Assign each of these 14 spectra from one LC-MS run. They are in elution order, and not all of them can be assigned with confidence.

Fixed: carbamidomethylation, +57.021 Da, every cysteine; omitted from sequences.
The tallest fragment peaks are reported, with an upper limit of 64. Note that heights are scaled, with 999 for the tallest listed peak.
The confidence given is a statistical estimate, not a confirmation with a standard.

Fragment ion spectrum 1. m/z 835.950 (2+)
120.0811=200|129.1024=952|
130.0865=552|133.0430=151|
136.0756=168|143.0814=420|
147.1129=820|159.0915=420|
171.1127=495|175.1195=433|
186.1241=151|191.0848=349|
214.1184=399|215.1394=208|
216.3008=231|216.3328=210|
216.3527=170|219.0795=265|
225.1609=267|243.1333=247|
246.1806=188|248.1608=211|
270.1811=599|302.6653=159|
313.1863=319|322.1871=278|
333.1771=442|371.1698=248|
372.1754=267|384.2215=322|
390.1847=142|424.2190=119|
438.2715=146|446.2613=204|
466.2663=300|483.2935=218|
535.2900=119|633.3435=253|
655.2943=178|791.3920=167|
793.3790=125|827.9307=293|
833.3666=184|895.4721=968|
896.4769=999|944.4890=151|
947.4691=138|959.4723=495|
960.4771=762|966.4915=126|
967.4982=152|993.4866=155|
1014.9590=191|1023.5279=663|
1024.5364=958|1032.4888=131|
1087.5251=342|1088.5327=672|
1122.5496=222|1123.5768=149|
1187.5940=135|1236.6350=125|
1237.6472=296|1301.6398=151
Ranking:
1) VAVVNVGAPAGGVNAAM[Oxidation]R picked at isotope +2, 0.90
Ion assignments: y(10)-64 isotope (896.4769), y(10)-64 (895.4721), y(12)-64 isotope (1024.5364), y(10) isotope (960.4771), y(12) isotope (1088.5327), y(12)-64 (1023.5279), b(3) (270.1811), b(2) (171.1127), y(10) (959.4723), y(1) (175.1195), y(12) (1087.5251), b(5)-17 (466.2663), b(5) (483.2935), y(8) (791.3920)

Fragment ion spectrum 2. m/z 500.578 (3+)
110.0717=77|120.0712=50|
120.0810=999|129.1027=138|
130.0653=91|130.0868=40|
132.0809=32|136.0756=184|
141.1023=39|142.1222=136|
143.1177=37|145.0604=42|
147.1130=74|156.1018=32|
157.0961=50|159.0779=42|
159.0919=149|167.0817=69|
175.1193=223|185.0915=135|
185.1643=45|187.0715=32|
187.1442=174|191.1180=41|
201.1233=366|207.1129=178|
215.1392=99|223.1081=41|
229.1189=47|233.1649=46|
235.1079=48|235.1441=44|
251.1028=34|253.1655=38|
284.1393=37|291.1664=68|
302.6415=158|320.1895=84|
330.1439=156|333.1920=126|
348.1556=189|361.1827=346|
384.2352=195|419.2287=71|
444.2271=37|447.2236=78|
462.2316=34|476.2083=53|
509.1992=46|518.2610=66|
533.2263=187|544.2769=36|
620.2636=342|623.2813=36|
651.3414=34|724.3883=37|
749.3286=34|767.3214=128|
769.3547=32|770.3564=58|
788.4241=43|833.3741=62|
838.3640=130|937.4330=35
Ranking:
1) ITPSYVAFSGDGER picked at isotope +1, 0.99
Ion assignments: immonium F (120.0810), y(3) (361.1827), y(6) (620.2636), y(1) (175.1193), int. PSY (348.1556), y(5) (533.2263), immonium Y (136.0756), int. FS-28 (207.1129), a(2) (187.1442), int. PSY-18 (330.1439), int. PS (185.0915), y(8) (838.3640), y(7) (767.3214), b(2) (215.1392), int. PSYV (447.2236), int. PS-18 (167.0817), int. PSYVA (518.2610), y(4) (476.2083), int. PS-28 (157.0961), int. FS (235.1079), int. SG (145.0604), int. SY-28 (223.1081), b(5)-18 (544.2769), y(9) (937.4330), int. SY (251.1028), y(7)-18 (749.3286), int. GE (187.0715)

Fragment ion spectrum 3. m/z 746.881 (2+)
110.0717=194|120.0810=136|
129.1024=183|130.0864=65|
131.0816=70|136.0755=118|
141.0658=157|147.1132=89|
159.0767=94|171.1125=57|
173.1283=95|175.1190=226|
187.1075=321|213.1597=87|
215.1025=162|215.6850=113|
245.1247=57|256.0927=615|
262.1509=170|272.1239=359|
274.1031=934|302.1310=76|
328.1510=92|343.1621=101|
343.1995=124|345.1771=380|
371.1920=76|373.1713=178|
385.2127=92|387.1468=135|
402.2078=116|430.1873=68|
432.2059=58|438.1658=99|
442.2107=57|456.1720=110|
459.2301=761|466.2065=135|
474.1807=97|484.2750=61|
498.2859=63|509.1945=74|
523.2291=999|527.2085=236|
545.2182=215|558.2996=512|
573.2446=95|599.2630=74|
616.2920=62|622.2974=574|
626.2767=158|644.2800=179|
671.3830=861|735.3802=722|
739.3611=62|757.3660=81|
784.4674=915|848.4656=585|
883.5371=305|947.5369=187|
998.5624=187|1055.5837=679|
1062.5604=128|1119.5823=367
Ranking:
1) ASDVGDVILVGGM[Oxidation]SR picked at isotope +1, 0.99
Ion assignments: y(5) (523.2291), b(3) (274.1031), y(8)-64 (784.4674), y(7)-64 (671.3830), y(5)-64 (459.2301), y(7) (735.3802), y(11)-64 (1055.5837), b(3)-18 (256.0927), y(8) (848.4656), y(6) (622.2974), y(6)-64 (558.2996), a(4) (345.1771), y(11) (1119.5823), int. DVG (272.1239), int. DV-28 (187.1075), y(9)-64 (883.5371), b(6)-18 (527.2085), y(1) (175.1190), b(6) (545.2182), y(10)-64 (998.5624), y(9) (947.5369), b(4) (373.1713), y(2) (262.1509), int. DV (215.1025), b(7)-18 (626.2767), b(2)-18 (141.0658), y(4) (466.2065), y(10) (1062.5604), y(4)-64 (402.2078), b(2) (159.0767), int. VI (213.1597), b(8) (757.3660), int. VGDV (371.1920), a(2) (131.0816), b(8)-18 (739.3611), y(2)-17 (245.1247)

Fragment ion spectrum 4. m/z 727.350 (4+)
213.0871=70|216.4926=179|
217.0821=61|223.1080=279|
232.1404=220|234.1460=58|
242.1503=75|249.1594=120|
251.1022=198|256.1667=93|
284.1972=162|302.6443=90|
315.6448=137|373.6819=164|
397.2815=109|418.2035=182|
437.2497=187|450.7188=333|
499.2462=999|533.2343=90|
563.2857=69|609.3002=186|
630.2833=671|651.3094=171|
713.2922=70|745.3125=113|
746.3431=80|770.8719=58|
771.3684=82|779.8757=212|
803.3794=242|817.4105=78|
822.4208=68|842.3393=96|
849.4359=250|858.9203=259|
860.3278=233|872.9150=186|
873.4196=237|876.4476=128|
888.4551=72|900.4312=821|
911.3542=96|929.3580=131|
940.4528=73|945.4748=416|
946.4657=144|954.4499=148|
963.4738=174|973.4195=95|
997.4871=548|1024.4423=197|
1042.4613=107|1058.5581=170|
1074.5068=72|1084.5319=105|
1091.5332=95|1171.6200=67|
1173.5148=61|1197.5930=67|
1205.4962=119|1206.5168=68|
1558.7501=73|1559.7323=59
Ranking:
1) KSENYDRPPVDLSGWYPPGHGDVYR picked at isotope +2, 0.90
Ion assignments: y(9)(2+) (499.2462), y(8) (900.4312), y(9) (997.4871), y(8)(2+) (450.7188), y(7) (803.3794), b(15)(2+) isotope (873.4196), b(14)(2+) (779.8757), y(3) (437.2497), y(5) (609.3002), b(15)(2+) (872.9150), b(11)(2+) (651.3094), y(6)(2+) (373.6819), b(16)(2+) (954.4499), y(19)(2+) (1084.5319), b(14)-17(2+) (771.3684), b(14) (1558.7501), int. SE (217.0821), b(14)-18(2+) (770.8719)

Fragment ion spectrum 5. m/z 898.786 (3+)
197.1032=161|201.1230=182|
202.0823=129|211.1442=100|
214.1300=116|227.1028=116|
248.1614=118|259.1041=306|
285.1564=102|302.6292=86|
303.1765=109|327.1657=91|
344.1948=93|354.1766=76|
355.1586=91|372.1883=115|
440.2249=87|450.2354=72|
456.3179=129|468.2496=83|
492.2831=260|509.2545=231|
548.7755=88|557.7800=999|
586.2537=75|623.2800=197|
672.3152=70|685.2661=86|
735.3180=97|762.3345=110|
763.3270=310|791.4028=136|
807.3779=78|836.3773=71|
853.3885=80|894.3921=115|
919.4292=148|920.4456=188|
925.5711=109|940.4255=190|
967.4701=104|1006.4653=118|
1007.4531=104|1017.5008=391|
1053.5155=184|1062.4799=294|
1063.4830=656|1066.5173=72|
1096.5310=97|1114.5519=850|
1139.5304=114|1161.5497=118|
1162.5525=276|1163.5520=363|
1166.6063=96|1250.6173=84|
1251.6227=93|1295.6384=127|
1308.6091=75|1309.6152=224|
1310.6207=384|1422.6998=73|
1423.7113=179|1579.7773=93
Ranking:
1) TVQSCNLHIIEVGQPPEGNQPFTK picked at isotope +1, 0.90
Ion assignments: y(10)(2+) (557.7800), y(10) (1114.5519), y(9) (1017.5008), y(4) (492.2831), y(9)(2+) (509.2545), int. PPEGNQ (623.2800), b(8) (940.4255), y(8) (920.4456), b(9) (1053.5155), b(2) (201.1230), y(7) (791.4028), b(11) (1295.6384), y(2) (248.1614), int. VGQ (285.1564), y(10)-18 (1096.5310), b(10) (1166.6063), b(14) (1579.7773), y(10)-18(2+) (548.7755)

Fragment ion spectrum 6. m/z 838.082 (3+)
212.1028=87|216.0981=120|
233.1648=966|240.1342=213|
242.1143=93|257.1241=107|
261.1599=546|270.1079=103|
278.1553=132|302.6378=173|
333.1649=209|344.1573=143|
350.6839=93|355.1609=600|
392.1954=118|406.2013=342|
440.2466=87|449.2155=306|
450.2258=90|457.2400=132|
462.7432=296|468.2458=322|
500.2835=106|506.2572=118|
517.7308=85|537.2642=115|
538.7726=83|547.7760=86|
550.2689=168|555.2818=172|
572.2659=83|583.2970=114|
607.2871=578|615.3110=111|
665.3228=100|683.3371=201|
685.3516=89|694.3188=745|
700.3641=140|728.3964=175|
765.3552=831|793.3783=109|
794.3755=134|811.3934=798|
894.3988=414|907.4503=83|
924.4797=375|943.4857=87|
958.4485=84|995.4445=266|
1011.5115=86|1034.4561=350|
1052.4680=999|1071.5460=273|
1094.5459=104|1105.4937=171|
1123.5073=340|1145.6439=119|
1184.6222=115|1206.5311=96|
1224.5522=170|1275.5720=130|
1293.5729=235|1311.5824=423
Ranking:
1) IFP[Oxidation]AADLSQQISTAGTEASGTGNMK picked at isotope +1, 0.30
Ion assignments: y(11) (1052.4680), a(2) (233.1648), y(8) (765.3552), y(7) (694.3188), y(6) (607.2871), b(2) (261.1599), y(14) (1311.5824), y(9) (894.3988), y(11)-18 (1034.4561), y(12) (1123.5073), y(4) (449.2155), y(10) (995.4445), y(14)-18 (1293.5729), y(12)-18 (1105.4937), y(13) (1224.5522), y(5) (550.2689), int. SQQ (344.1573), y(2) (278.1553), int. LSQQ (457.2400), int. SQ (216.0981), y(3) (392.1954), int. QQ (257.1241), y(13)-18 (1206.5311), y(11)-18(2+) (517.7308)

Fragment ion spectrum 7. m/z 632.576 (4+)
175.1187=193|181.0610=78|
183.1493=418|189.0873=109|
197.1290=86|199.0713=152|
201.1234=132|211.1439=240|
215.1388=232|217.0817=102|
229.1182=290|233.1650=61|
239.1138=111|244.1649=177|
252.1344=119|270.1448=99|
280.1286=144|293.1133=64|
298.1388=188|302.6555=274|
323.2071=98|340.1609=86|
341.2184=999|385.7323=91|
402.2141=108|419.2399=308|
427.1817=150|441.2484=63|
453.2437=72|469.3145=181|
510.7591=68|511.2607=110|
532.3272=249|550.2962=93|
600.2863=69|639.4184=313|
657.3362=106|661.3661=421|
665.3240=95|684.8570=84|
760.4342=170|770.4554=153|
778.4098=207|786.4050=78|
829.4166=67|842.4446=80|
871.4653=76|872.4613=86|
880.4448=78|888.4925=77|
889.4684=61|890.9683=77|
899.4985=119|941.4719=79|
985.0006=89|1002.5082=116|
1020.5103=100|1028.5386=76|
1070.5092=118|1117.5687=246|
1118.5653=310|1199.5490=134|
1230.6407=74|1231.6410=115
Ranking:
1) ESVELPLTHSELYEEMGIKPPK picked at isotope +1, 0.90
Ion assignments: y(3) (341.2184), y(6) (639.4184), b(3)-18 (298.1388), y(4) (469.3145), y(2) (244.1649), y(7) (770.4554), b(2)-18 (199.0713), b(4)-18 (427.1817), y(8) (899.4985), a(2) (189.0873), b(2) (217.0817), y(3)-18 (323.2071), int. PLTHSE (665.3240), y(7)(2+) (385.7323), y(17)(2+) (985.0006), y(9) (1028.5386), y(14)(2+) (829.4166), y(8)-18(2+) (441.2484)

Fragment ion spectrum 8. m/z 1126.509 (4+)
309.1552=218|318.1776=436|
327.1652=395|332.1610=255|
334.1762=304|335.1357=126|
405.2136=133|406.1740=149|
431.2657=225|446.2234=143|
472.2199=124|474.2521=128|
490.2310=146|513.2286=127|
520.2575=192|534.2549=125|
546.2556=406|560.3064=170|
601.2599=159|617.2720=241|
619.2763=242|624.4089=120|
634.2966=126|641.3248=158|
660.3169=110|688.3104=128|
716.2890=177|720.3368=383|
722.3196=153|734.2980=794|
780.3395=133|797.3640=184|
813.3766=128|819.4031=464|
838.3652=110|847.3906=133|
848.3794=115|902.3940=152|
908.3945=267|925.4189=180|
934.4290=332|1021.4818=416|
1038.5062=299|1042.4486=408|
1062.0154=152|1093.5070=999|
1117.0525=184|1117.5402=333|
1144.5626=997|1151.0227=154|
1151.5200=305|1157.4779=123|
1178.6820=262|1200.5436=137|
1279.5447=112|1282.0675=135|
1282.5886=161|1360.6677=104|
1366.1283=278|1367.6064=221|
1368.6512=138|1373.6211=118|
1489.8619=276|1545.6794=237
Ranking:
1) GYIWNYGALPQ[Deamidated]TYEDPAYVDPNTEAKGDNDPIDVCEIGNK, 0.50
2) GYIWNYGALPQTYEDPAYVDPNTEAKGDNDPIDVCEIGNK picked at isotope +1, 0.35
Ion assignments, assuming the first: y(20)(2+) (1093.5070), y(10) (1144.5626), y(7) (819.4031), y(3) (318.1776), b(9)-17 (1021.4818), int. PAYVD (546.2556), y(6) (720.3368), b(10)-18 (1117.5402), y(8) (934.4290), y(21)(2+) isotope (1151.5200), b(3) (334.1762), b(9) (1038.5062), y(25)(2+) (1366.1283), b(8)-17 (908.3945), int. PAY (332.1610), b(5)-17 (617.2720), y(14) (1545.6794), y(4) (431.2657), b(4) (520.2575), b(6) (797.3640), b(8) (925.4189), y(5) (560.3064), int. PNTEAK (641.3248), y(21)(2+) (1151.0227), int. NYGA (406.1740), y(22)(2+) (1200.5436), y(23)(2+) (1282.0675), b(6)-17 (780.3395), int. YGAL (405.2136), int. PNTEA (513.2286), int. NYG (335.1357), b(5) (634.2966), y(12) (1373.6211)

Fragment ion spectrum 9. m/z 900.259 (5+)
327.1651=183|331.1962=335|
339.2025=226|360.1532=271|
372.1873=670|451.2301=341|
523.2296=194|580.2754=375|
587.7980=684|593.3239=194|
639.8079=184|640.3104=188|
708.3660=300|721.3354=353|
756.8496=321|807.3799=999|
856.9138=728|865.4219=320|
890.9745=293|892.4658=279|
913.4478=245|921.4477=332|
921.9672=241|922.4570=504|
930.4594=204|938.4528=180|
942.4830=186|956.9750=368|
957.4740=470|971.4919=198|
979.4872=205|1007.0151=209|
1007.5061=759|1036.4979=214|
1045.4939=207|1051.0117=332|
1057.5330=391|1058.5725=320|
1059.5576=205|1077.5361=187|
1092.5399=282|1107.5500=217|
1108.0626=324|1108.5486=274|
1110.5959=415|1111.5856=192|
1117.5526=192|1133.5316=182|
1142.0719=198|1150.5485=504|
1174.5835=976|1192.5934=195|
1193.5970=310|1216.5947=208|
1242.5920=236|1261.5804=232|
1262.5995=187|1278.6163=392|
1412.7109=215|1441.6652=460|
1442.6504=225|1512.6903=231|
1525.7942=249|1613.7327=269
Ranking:
1) SGINPFDSPETKPYKVDPQIVAVTSLVTAYQNNDVKEFER picked at isotope +1, 0.99
Ion assignments: y(13)(2+) (807.3799), y(17)(2+) (1007.5061), y(14)(2+) (856.9138), b(4) (372.1873), y(7) (922.4570), y(9) (1150.5485), y(16)(2+) isotope (957.4740), y(11) (1441.6652), y(10) (1278.6163), y(4) (580.2754), y(16)(2+) (956.9750), y(11)(2+) (721.3354), y(3) (451.2301), b(19)(2+) (1051.0117), y(12)(2+) (756.8496), y(5) (708.3660), y(19)(2+) (1092.5399), int. PFD (360.1532), y(13) (1613.7327), y(15)(2+) (913.4478), y(10)-17 (1261.5804), y(12) (1512.6903), int. PQI (339.2025), b(20)(2+) (1107.5500), y(8) (1036.4979), y(20)(2+) (1142.0719), b(22)(2+) (1192.5934), y(10)(2+) isotope (640.3104), y(10)(2+) (639.8079), y(9)-17 (1133.5316), b(17)(2+) (938.4528)

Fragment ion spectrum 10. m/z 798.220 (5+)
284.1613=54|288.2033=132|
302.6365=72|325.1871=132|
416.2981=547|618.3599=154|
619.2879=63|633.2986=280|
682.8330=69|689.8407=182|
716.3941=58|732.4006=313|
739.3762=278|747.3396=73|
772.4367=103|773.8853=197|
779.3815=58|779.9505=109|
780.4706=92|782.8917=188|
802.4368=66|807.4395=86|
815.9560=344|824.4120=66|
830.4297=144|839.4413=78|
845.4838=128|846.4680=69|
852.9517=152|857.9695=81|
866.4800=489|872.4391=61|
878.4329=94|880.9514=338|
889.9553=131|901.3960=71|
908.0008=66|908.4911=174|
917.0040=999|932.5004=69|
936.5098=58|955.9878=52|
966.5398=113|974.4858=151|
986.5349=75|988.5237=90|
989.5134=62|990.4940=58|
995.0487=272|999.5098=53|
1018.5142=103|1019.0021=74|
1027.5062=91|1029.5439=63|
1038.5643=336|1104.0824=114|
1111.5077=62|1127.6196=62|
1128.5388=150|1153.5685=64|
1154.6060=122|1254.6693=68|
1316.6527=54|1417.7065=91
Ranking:
1) LPNPNYSDLNHLVSLTMSGVTTSLRFPGQLNSDLRK picked at isotope +2, 0.95
Ion assignments: y(16)(2+) (917.0040), y(3) (416.2981), y(15)(2+) (866.4800), y(14)(2+) (815.9560), b(16)-18(2+) (880.9514), y(19)(2+) (1038.5643), y(6) (732.4006), b(11)(2+) (633.2986), b(13)(2+) (739.3762), y(18)(2+) (995.0487), b(14)-18(2+) (773.8853), b(14)(2+) (782.8917), b(12)(2+) (689.8407), y(16)-17(2+) (908.4911), y(5) (618.3599), b(10) (1128.5388), b(15)-18(2+) (830.4297), b(3) (325.1871), b(16)(2+) (889.9553), y(7) (845.4838), y(21)(2+) (1154.6060), y(20)(2+) (1104.0824), y(17)(2+) (966.5398), y(13)(2+) (772.4367), b(19)(2+) (1027.5062), y(14)-17(2+) (807.4395), y(15)-17(2+) (857.9695), b(15)(2+) (839.4413), y(18)-17(2+) (986.5349), b(19)-17(2+) (1019.0021), y(23)(2+) (1254.6693), y(16)-18(2+) (908.0008), y(10) (1127.6196), b(10)-17 (1111.5077)

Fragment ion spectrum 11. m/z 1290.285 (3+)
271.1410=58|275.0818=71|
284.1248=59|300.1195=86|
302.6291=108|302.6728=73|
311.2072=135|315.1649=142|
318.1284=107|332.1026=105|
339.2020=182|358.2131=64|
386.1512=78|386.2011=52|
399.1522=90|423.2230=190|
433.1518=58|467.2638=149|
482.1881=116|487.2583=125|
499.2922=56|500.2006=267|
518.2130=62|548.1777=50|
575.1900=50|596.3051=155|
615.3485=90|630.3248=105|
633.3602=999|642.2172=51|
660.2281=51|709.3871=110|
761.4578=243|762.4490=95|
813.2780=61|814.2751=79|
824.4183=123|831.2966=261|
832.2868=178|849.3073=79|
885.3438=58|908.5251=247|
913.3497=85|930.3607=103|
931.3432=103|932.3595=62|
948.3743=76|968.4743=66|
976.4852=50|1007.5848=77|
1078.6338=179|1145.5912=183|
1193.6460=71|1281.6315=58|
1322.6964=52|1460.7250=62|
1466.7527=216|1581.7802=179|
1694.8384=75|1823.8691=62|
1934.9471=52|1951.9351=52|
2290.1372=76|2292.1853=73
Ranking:
1) EATDTCNGVMASLN[Deamidated]LPAAVQEIDGSEDAVFKPLFEK picked at isotope +1, 0.80
2) EATDTCNGVMASLNLPAAVQEIDGSEDAVFKPLFEK picked at isotope +2, 0.10
Ion assignments, assuming the first: y(5) (633.3602), b(5)-18 (500.2006), b(8)-18 (831.2966), y(7) (908.5251), y(6) (761.4578), y(13) (1466.7527), y(3) (423.2230), y(21)(2+) (1145.5912), int. PAAV (339.2020), y(14) (1581.7802), y(9) (1078.6338), b(8)-17 (832.2868), int. PAAVQE (596.3051), int. PAAVQ (467.2638), int. PLFE (487.2583), int. TDT (318.1284), int. CNG (332.1026), b(9)-18 (930.3607), b(9)-17 (931.3432), b(4)-18 (399.1522), y(5)-18 (615.3485), int. TDT-18 (300.1195), b(8) (849.3073), y(8) (1007.5848), b(9) (948.3743), y(21) (2290.1372), y(15) (1694.8384), int. CN (275.0818), y(10) (1193.6460), int. PLF (358.2131), y(27)(2+) (1460.7250), b(5) (518.2130), b(3)-18 (284.1248), int. NGV (271.1410), int. TCNG (433.1518), y(11) (1322.6964), y(17)-17 (1934.9471), y(17) (1951.9351), b(6)-18 (660.2281), y(17)(2+) (976.4852)

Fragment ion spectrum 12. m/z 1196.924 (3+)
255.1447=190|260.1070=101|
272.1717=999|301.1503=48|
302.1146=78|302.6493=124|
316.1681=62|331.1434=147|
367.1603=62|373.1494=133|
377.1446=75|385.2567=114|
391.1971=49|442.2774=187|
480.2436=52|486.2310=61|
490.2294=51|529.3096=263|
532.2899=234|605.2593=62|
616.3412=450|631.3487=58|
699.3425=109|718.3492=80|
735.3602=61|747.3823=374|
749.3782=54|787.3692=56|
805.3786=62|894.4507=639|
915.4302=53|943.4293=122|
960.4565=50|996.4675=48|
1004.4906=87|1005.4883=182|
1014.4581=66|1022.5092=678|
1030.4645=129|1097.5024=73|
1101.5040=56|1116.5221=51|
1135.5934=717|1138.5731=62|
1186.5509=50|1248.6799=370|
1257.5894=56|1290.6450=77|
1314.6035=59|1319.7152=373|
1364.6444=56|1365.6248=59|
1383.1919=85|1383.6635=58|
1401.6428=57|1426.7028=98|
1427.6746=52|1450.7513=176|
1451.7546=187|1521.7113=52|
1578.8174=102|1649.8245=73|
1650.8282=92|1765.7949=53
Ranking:
1) GSSYLNLSPDRVTMQ[Deamidated]DATAQMAILQFMSSGLPR picked at isotope +2, 0.45
2) GSSYLNLSPDRVTMQDATAQMAILQFMSSGLPR picked at isotope +3, 0.35
3) GSSYLN[Deamidated]LSPDRVTMQDATAQMAILQFMSSGLPR picked at isotope +2, 0.10
Ion assignments, assuming the first: y(2) (272.1717), y(10) (1135.5934), y(9) (1022.5092), y(8) (894.4507), y(6) (616.3412), y(7) (747.3823), y(12) (1319.7152), y(11) (1248.6799), y(5) (529.3096), y(2)-17 (255.1447), y(4) (442.2774), y(13) isotope (1451.7546), y(9)-17 (1005.4883), y(13) (1450.7513), int. AQM (331.1434), y(3) (385.2567), y(14) (1578.8174), int. QM (260.1070), y(26)(2+) (1426.7028), y(9)-18 (1004.4906), y(25)(2+) (1383.1919), b(7)-17 (718.3492), b(4)-18 (377.1446), b(6)-17 (605.2593), b(8)-17 (805.3786), int. MAI (316.1681), b(7) (735.3602), b(16) (1765.7949), b(5)-18 (490.2294), b(18)-18(2+) (960.4565), int. YLN (391.1971), b(19)-17(2+) (996.4675), int. TAQ (301.1503)

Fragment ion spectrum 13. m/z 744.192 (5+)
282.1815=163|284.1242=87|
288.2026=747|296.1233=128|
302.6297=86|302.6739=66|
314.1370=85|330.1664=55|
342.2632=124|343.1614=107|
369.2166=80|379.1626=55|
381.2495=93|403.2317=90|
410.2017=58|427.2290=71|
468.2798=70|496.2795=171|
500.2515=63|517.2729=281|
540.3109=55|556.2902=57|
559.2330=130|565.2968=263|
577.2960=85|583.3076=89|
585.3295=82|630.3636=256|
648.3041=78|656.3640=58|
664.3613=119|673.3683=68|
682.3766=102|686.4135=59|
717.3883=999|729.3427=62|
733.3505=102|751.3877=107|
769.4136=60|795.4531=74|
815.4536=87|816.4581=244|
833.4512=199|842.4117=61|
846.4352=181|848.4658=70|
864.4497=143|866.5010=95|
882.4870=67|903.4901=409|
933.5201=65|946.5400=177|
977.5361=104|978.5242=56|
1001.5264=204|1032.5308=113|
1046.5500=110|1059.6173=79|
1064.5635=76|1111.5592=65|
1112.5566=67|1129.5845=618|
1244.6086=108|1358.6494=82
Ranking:
1) VVSQYSSILSPIAVDSVLAVTDLNDPESVSLNDIR picked at isotope +1, 0.90
Ion assignments: y(6) (717.3883), y(2) (288.2026), y(10) (1129.5845), y(8) (903.4901), y(4) (517.2729), y(10)(2+) (565.2968), y(5) (630.3636), y(7) (816.4581), b(8)-18 (846.4352), int. PIAVD (496.2795), int. PIA (282.1815), b(8) (864.4497), int. PES-18 (296.1233), y(9) (1032.5308), b(10)-18 (1046.5500), y(11) (1244.6086), int. DLN (343.1614), b(9) (977.5361), b(7)-18 (733.3505), int. PIAV (381.2495), y(3) (403.2317), int. PIAVDS (583.3076), b(5) (577.2960), int. PES (314.1370), y(12) (1358.6494), int. SPIA (369.2166), b(10) (1064.5635), y(10)-17 (1112.5566), y(4)-17 (500.2515), y(10)-18(2+) (556.2902), int. SQY (379.1626), int. TDL (330.1664)

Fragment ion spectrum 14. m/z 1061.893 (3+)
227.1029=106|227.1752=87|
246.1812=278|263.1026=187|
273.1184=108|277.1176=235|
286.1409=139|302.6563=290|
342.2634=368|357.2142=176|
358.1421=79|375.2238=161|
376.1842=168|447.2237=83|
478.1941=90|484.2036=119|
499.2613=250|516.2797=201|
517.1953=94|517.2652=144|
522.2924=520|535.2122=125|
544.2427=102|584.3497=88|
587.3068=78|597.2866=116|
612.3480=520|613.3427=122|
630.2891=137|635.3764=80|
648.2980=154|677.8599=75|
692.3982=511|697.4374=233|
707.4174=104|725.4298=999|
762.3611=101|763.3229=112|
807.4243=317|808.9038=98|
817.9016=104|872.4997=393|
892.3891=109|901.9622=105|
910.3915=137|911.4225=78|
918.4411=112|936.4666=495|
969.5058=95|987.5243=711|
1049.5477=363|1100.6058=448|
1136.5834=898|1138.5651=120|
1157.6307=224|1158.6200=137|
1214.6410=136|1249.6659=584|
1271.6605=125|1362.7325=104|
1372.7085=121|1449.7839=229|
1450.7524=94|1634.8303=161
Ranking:
1) ERNVLIFDLGGGTFDVSILSIEDGIFEVK picked at isotope +1, 0.99
Ion assignments: b(6) (725.4298), y(10) (1136.5834), b(8) (987.5243), y(11) (1249.6659), b(5) (612.3480), y(4) (522.2924), y(6) (692.3982), y(8) (936.4666), b(9) (1100.6058), b(7) (872.4997), y(9) (1049.5477), y(7) (807.4243), y(2) (246.1812), b(4) (499.2613), int. FE (277.1176), a(6) (697.4374), y(13) (1449.7839), b(10) (1157.6307), int. FD (263.1026), y(3)-18 (357.2142), int. IFD (376.1842), y(3) (375.2238), b(15) (1634.8303), int. DLG (286.1409), b(11) (1214.6410), int. GGGT (273.1184), b(17)-18(2+) (901.9622), b(6)-18 (707.4174), b(15)-18(2+) (808.9038), b(8)-18 (969.5058), a(5) (584.3497), int. LI (227.1752), int. GIFE (447.2237), y(5) (635.3764), b(13)-18(2+) (677.8599)

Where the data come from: Origin (species): Echinococcus multilocularis. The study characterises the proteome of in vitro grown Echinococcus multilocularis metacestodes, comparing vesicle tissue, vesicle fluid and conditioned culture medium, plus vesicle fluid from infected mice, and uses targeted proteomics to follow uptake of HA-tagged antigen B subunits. The sample was digested using trypsin. Method used for fragmentation: HCD.